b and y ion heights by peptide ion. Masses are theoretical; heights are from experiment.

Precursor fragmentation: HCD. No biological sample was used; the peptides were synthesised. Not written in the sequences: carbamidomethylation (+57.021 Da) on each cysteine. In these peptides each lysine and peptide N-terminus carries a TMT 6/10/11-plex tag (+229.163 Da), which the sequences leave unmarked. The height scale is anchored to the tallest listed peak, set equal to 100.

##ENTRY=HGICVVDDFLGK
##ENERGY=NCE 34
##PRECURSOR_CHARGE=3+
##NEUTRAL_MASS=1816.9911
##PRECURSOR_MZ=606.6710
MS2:
[433.297, 100%] y(2)+;[563.282, 59%] b(8)++;[349.186, 56%] b(4)++;
[546.381, 43%] y(3)+;[398.720, 32%] b(5)++;[537.335, 18%] b(3)+;
[796.434, 16%] b(5)+;[697.365, 15%] b(4)+;[923.504, 15%] y(6)+;
[505.768, 14%] b(7)++;[693.450, 12%] y(4)+;[1125.556, 10%] b(8)+;
[376.276, 9%] y(1)+;[448.255, 9%] b(6)++;[808.477, 7%] y(5)+;
[367.229, 5%] b(1)+;[424.251, 4%] b(2)+;[895.502, 4%] b(6)+;
[1022.572, 4%] y(7)+;[269.171, 3%] b(3)++;[636.816, 3%] b(9)++;
[1010.529, 2%] b(7)+;[1272.624, 2%] b(9)+;[273.694, 1%] y(3)++
$$$$

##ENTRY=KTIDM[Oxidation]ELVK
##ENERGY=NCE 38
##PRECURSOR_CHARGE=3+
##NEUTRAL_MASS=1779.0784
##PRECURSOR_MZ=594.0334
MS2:
[458.797, 100%] b(4)++;[376.276, 38%] y(1)+;[475.344, 30%] y(2)+;
[344.742, 16%] b(2)++;[588.428, 16%] y(3)+;[401.284, 15%] b(3)++;
[596.836, 11%] b(6)++;[717.471, 8%] y(4)+;[597.336, 7%] y(8)++;
[294.218, 6%] b(1)++;[653.378, 6%] b(7)++;[916.587, 6%] b(4)+;
[587.428, 4%] b(1)+;[864.506, 3%] y(5)+;[294.718, 2%] y(3)++;
[532.315, 2%] b(5)++;[702.912, 2%] b(8)++;[1404.817, 2%] b(8)+;
[688.476, 1%] b(2)+;[979.533, 1%] y(6)+
$$$$

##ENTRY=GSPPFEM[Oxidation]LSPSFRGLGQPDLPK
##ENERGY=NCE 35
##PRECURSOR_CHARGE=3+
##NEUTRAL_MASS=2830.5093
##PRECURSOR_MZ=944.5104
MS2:
[473.328, 100%] y(2)+;[586.413, 88%] y(3)+;[374.224, 68%] b(2)+;
[798.492, 44%] y(5)+;[376.276, 32%] y(1)+;[287.192, 24%] b(1)+;
[844.440, 24%] b(6)+;[820.970, 20%] y(13)++;[715.398, 16%] b(5)+;
[1123.559, 16%] b(19)++;[864.486, 12%] y(14)++;[921.028, 8%] y(15)++;
[983.572, 8%] y(7)+;[1153.678, 8%] y(9)+;[1191.592, 8%] b(9)+;
[728.927, 4%] y(11)++;[991.476, 4%] b(7)+;[1017.519, 4%] b(17)++;
[1181.127, 4%] y(19)++;[1229.654, 4%] y(20)++;[1640.932, 4%] y(13)+
$$$$

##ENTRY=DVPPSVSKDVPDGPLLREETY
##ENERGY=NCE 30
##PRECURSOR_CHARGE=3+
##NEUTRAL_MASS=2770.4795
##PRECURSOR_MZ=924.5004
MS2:
[847.972, 100%] b(12)++;[692.398, 72%] b(9)++;[1077.557, 63%] y(9)+;
[741.932, 37%] b(10)++;[444.266, 34%] b(2)+;[1164.618, 32%] y(19)++;
[345.197, 26%] b(1)+;[1289.637, 14%] y(11)+;[1388.706, 10%] y(12)+;
[1214.152, 8%] y(20)++;[634.884, 5%] b(8)++;[876.483, 5%] b(13)++;
[541.318, 4%] b(3)+;[1116.091, 4%] y(18)++;[1038.093, 3%] b(16)++;
[697.315, 2%] y(5)+;[725.403, 2%] b(5)+;[810.399, 2%] y(6)+;
[974.515, 2%] y(15)++;[981.551, 2%] b(15)++;[1024.049, 2%] y(16)++;
[1503.733, 2%] y(13)+;[824.472, 1%] b(6)+
$$$$

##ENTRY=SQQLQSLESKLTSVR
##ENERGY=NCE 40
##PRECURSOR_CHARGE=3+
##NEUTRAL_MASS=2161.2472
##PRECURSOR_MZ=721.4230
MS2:
[175.119, 100%] y(1)+;[573.319, 80%] b(3)+;[317.202, 42%] b(1)+;
[445.261, 41%] b(2)+;[686.403, 32%] b(4)+;[510.324, 24%] y(7)++;
[575.351, 16%] y(5)+;[814.462, 16%] b(5)+;[901.494, 16%] b(6)+;
[361.219, 14%] y(3)+;[994.575, 13%] b(14)++;[274.187, 11%] y(2)+;
[794.459, 9%] b(10)++;[674.904, 8%] y(10)++;[795.475, 8%] y(12)++;
[1019.641, 8%] y(7)+;[574.845, 6%] y(8)++;[738.933, 6%] y(11)++;
[851.001, 6%] b(11)++;[1148.684, 6%] y(8)+;[631.388, 5%] y(9)++;
[859.504, 5%] y(13)++;[1143.621, 5%] b(8)+;[1348.800, 5%] y(10)+;
[923.533, 4%] y(14)++;[1014.578, 4%] b(7)+;[466.808, 3%] y(6)++;
[932.609, 3%] y(6)+;[945.041, 3%] b(13)++;[1261.768, 3%] y(9)+;
[1230.653, 2%] b(9)+;[1476.858, 1%] y(11)+
$$$$

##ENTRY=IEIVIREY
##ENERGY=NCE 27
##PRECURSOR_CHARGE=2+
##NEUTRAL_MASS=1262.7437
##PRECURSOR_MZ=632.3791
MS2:
[921.504, 100%] y(7)+;[541.842, 95%] b(7)++;[477.321, 88%] b(6)++;
[684.449, 78%] b(4)+;[792.461, 60%] y(6)+;[797.533, 54%] b(5)+;
[472.297, 43%] b(2)+;[182.081, 42%] y(1)+;[343.254, 40%] b(1)+;
[585.381, 38%] b(3)+;[311.124, 14%] y(2)+
$$$$

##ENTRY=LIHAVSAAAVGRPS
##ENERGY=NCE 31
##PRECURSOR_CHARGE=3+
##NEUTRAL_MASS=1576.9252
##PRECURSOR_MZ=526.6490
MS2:
[332.721, 100%] b(4)++;[297.202, 81%] b(3)++;[815.437, 47%] y(9)+;
[382.255, 38%] b(5)++;[425.771, 32%] b(6)++;[586.331, 32%] y(6)+;
[657.368, 31%] y(7)+;[496.808, 28%] b(8)++;[515.294, 22%] y(5)+;
[416.225, 19%] y(4)+;[461.290, 19%] b(7)++;[456.338, 18%] b(2)+;
[728.405, 16%] y(8)+;[593.397, 13%] b(3)+;[532.327, 12%] b(9)++;
[664.434, 10%] b(4)+;[914.505, 9%] y(10)+;[203.103, 5%] y(2)+;
[985.543, 3%] y(11)+;[258.150, 2%] y(5)++;[329.188, 2%] y(7)++;
[343.254, 2%] b(1)+;[581.861, 2%] b(10)++;[688.422, 2%] b(12)++;
[763.503, 2%] b(5)+;[359.204, 1%] y(3)+
$$$$

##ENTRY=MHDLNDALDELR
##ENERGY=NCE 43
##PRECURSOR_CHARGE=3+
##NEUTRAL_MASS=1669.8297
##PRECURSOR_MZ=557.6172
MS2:
[307.152, 100%] b(3)++;[249.638, 68%] b(2)++;[361.211, 61%] b(1)+;
[288.203, 44%] y(2)+;[613.297, 37%] b(3)+;[175.119, 34%] y(1)+;
[417.246, 28%] y(3)+;[498.270, 21%] b(2)+;[532.273, 15%] y(4)+;
[716.394, 11%] y(6)+;[645.357, 10%] y(5)+;[478.229, 9%] b(6)++;
[363.694, 8%] b(4)++;[420.715, 7%] b(5)++;[831.421, 5%] y(7)+;
[726.381, 3%] b(4)+;[945.464, 3%] y(8)+;[955.451, 1%] b(6)+
$$$$

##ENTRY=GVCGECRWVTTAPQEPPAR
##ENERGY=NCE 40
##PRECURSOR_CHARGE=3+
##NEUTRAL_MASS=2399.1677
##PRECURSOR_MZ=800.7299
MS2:
[440.262, 100%] y(4)+;[175.119, 39%] y(1)+;[794.416, 25%] y(7)+;
[732.355, 23%] b(5)+;[803.887, 18%] b(12)++;[1067.548, 18%] y(10)+;
[916.443, 14%] b(14)++;[386.260, 12%] b(2)+;[524.747, 12%] b(7)++;
[768.368, 12%] b(11)++;[966.500, 12%] y(9)+;[287.192, 11%] b(1)+;
[546.291, 11%] b(3)+;[865.453, 11%] y(8)+;[1352.696, 11%] y(12)+;
[834.917, 10%] y(14)++;[1166.616, 10%] y(11)+;[980.964, 8%] b(15)++;
[603.312, 7%] b(4)+;[892.385, 7%] b(6)+;[343.209, 6%] y(3)+;
[569.304, 5%] y(5)+;[717.845, 5%] b(10)++;[397.711, 4%] y(7)++;
[667.321, 4%] b(9)++;[697.363, 4%] y(6)+;[927.949, 3%] y(16)++;
[1048.487, 3%] b(7)+;[246.156, 2%] y(2)+;[483.754, 2%] y(9)++;
[617.787, 2%] b(8)++;[852.413, 2%] b(13)++;[1007.965, 2%] y(17)++;
[1057.499, 2%] y(18)++
$$$$

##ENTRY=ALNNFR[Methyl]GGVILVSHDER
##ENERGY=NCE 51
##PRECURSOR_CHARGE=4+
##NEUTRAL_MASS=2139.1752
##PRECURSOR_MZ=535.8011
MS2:
[304.162, 100%] y(2)+;[175.119, 50%] y(1)+;[301.207, 45%] b(1)+;
[537.306, 29%] b(8)++;[586.841, 24%] b(9)++;[419.188, 20%] y(3)+;
[642.377, 19%] b(4)+;[643.279, 18%] y(5)+;[278.627, 16%] y(4)++;
[414.291, 14%] b(2)+;[528.334, 13%] b(3)+;[643.383, 10%] b(10)++;
[556.247, 7%] y(4)+;[789.446, 7%] b(5)+;[742.348, 6%] y(6)+;
[480.285, 5%] b(6)++;[500.276, 5%] y(13)+++;[508.796, 3%] b(7)++;
[322.143, 2%] y(5)++;[855.432, 2%] y(7)+;[484.762, 1%] y(8)++;
[1073.605, 1%] b(8)+
$$$$

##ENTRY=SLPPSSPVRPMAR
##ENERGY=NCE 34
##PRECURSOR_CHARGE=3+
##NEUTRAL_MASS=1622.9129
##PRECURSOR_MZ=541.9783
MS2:
[430.286, 100%] b(2)+;[597.824, 70%] y(11)++;[175.119, 37%] y(1)+;
[711.424, 32%] b(5)+;[474.249, 30%] y(4)+;[725.408, 25%] b(12)++;
[317.202, 20%] b(1)+;[654.366, 18%] y(12)++;[798.456, 17%] b(6)+;
[549.298, 12%] y(10)++;[575.843, 12%] b(9)++;[689.889, 8%] b(11)++;
[413.739, 6%] y(7)++;[527.339, 5%] b(3)+;[237.628, 2%] y(4)++;
[246.156, 2%] y(2)+;[500.771, 2%] y(9)++;[1194.641, 2%] y(11)+
$$$$

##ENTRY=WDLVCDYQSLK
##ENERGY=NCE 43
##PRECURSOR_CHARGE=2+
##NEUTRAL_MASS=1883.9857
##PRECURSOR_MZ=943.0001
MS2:
[531.276, 100%] b(2)+;[376.276, 34%] y(1)+;[644.361, 32%] b(3)+;
[1018.487, 18%] b(6)+;[416.250, 16%] b(1)+;[576.392, 16%] y(3)+;
[743.429, 14%] b(4)+;[489.360, 13%] y(2)+;[867.514, 9%] y(5)+;
[704.450, 5%] y(4)+;[903.460, 3%] b(5)+;[1181.550, 3%] b(7)+;
[982.541, 2%] y(6)+;[1142.571, 2%] y(7)+;[1309.608, 2%] b(8)+;
[434.260, 1%] y(5)++
$$$$